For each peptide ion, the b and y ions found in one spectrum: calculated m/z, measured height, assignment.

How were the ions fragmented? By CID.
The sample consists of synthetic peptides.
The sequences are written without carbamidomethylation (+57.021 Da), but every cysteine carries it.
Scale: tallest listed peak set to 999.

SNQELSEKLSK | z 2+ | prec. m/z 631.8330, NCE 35
mz 202.0822, relInt 89, label b(2)
mz 234.1448, relInt 232, label y(2)
mz 302.6869, relInt 18, label y(5)(2+)
mz 330.1408, relInt 143, label b(3)
mz 347.2289, relInt 268, label y(3)
mz 402.7449, relInt 71, label y(7)(2+)
mz 458.7222, relInt 143, label b(8)(2+)
mz 459.1834, relInt 303, label b(4)
mz 467.2662, relInt 54, label y(8)(2+)
mz 475.3239, relInt 446, label y(4)
mz 515.2642, relInt 54, label b(9)(2+)
mz 531.2955, relInt 428, label y(9)(2+)
mz 558.7802, relInt 143, label b(10)(2+)
mz 572.2675, relInt 178, label b(5)
mz 588.3170, relInt 410, label y(10)(2+)
mz 604.3665, relInt 428, label y(5)
mz 659.2995, relInt 89, label b(6)
mz 691.3985, relInt 999, label y(6)
mz 788.3421, relInt 143, label b(7)
mz 804.4825, relInt 928, label y(7)
mz 916.4371, relInt 143, label b(8)
mz 933.5251, relInt 749, label y(8)
mz 1029.5211, relInt 428, label b(9)
mz 1061.5837, relInt 232, label y(9)
mz 1116.5531, relInt 268, label b(10)

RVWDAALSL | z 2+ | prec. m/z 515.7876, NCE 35
mz 219.1339, relInt 619, label y(2)
mz 314.6637, relInt 20, label b(5)(2+)
mz 332.2180, relInt 150, label y(3)
mz 350.1823, relInt 20, label b(6)(2+)
mz 403.2551, relInt 110, label y(4)
mz 406.7243, relInt 190, label b(7)(2+)
mz 442.2561, relInt 120, label b(3)
mz 450.2403, relInt 909, label b(8)(2+)
mz 474.2922, relInt 10, label y(5)
mz 557.2831, relInt 30, label b(4)
mz 589.3192, relInt 20, label y(6)
mz 628.3202, relInt 60, label b(5)
mz 699.3573, relInt 260, label b(6)
mz 812.4413, relInt 999, label b(7)
mz 899.4734, relInt 180, label b(8)

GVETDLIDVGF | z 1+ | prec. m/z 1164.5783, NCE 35
mz 615.2985, relInt 40, label b(6)
mz 728.3825, relInt 170, label b(7)
mz 843.4094, relInt 140, label b(8)
mz 879.4458, relInt 20, label y(8)
mz 942.4778, relInt 999, label b(9)
mz 999.4993, relInt 470, label b(10)
mz 1008.4884, relInt 20, label y(9)

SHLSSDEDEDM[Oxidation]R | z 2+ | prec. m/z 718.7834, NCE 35
mz 225.0982, relInt 280, label b(2)
mz 322.1544, relInt 250, label y(2)
mz 338.1823, relInt 390, label b(3)
mz 425.2143, relInt 80, label b(4)
mz 437.1813, relInt 50, label y(3)
mz 512.2463, relInt 30, label b(5)
mz 566.2239, relInt 160, label y(4)
mz 606.7379, relInt 10, label y(10)(2+)
mz 627.2733, relInt 140, label b(6)
mz 675.2673, relInt 130, label y(11)(2+)
mz 681.2509, relInt 100, label y(5)
mz 756.3159, relInt 60, label b(7)
mz 810.2934, relInt 200, label y(6)
mz 871.3428, relInt 180, label b(8)
mz 925.3204, relInt 170, label y(7)
mz 1000.3854, relInt 60, label b(9)
mz 1012.3524, relInt 310, label y(8)
mz 1099.3844, relInt 999, label y(9)
mz 1115.4124, relInt 529, label b(10)
mz 1212.4685, relInt 789, label y(10)
mz 1262.4478, relInt 20, label b(11)

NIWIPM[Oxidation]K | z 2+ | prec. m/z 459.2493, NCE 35
mz 228.1343, relInt 270, label b(2)
mz 391.2010, relInt 80, label y(3)
mz 402.2278, relInt 30, label y(6)(2+)
mz 414.2136, relInt 70, label b(3)
mz 504.2850, relInt 90, label y(4)
mz 527.2977, relInt 50, label b(4)
mz 690.3643, relInt 999, label y(5)
mz 771.3858, relInt 10, label b(6)

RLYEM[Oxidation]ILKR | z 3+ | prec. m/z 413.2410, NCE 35
mz 175.1190, relInt 555, label y(1)
mz 208.6526, relInt 111, label y(3)(2+)
mz 265.1947, relInt 222, label y(4)(2+)
mz 270.1924, relInt 222, label b(2)
mz 303.2139, relInt 555, label y(2)
mz 338.7124, relInt 666, label y(5)(2+)
mz 355.1705, relInt 333, label b(5)(2+)
mz 403.2336, relInt 222, label y(6)(2+)
mz 416.2980, relInt 333, label y(3)
mz 433.2558, relInt 444, label b(3)
mz 529.3820, relInt 555, label y(4)
mz 541.3074, relInt 222, label y(8)(2+)
mz 562.2984, relInt 999, label b(4)
mz 709.3338, relInt 333, label b(5)

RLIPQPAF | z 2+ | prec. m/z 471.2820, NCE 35
mz 166.0863, relInt 110, label y(1)
mz 270.1924, relInt 10, label b(2)
mz 304.6976, relInt 40, label b(5)(2+)
mz 334.1761, relInt 769, label y(3)
mz 353.2239, relInt 320, label b(6)(2+)
mz 383.2765, relInt 589, label b(3)
mz 388.7425, relInt 999, label b(7)(2+)
mz 462.2347, relInt 400, label y(4)
mz 480.3293, relInt 10, label b(4)
mz 559.2875, relInt 539, label y(5)
mz 608.3879, relInt 939, label b(5)
mz 776.4777, relInt 360, label b(7)

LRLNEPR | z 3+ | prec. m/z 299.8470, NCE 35
mz 135.5999, relInt 11, label b(2)(2+)
mz 136.5895, relInt 78, label y(2)(2+)
mz 175.1190, relInt 67, label y(1)
mz 192.1419, relInt 67, label b(3)(2+)
mz 201.1108, relInt 11, label y(3)(2+)
mz 249.1634, relInt 166, label b(4)(2+)
mz 258.1323, relInt 33, label y(4)(2+)
mz 270.1924, relInt 189, label b(2)
mz 272.1717, relInt 999, label y(2)
mz 313.6847, relInt 699, label b(5)(2+)
mz 314.6743, relInt 222, label y(5)(2+)
mz 362.2110, relInt 11, label b(6)(2+)
mz 383.2765, relInt 100, label b(3)
mz 392.7249, relInt 189, label y(6)(2+)
mz 401.2143, relInt 144, label y(3)
mz 497.3195, relInt 178, label b(4)
mz 515.2573, relInt 11, label y(4)